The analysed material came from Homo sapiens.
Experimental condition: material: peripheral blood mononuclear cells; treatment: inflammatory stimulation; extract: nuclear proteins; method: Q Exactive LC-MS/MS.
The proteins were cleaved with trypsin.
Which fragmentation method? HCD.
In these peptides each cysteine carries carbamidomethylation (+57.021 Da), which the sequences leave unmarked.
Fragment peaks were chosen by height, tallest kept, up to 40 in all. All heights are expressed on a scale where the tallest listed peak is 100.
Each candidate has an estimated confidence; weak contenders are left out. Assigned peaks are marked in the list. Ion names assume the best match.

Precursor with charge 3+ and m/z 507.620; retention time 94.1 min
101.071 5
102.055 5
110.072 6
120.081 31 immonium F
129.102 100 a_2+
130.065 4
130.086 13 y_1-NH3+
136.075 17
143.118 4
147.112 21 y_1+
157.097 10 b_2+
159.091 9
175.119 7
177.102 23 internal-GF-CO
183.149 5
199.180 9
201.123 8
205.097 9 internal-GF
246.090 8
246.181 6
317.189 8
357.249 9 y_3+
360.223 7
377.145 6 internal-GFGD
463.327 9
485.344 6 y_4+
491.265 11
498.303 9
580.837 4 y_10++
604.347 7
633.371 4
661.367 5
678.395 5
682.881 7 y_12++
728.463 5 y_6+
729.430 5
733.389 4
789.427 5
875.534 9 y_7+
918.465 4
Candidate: GVGFGDIFKDKPIK, probability 99%
PTMs: none
Chemical formula: C72H113N17O19
Calculated mass: 1519.8399 Da
Explained intensity: 59%
Backbone bonds with an ion: 7 of 13
Measured neutral mass: 1519.838 Da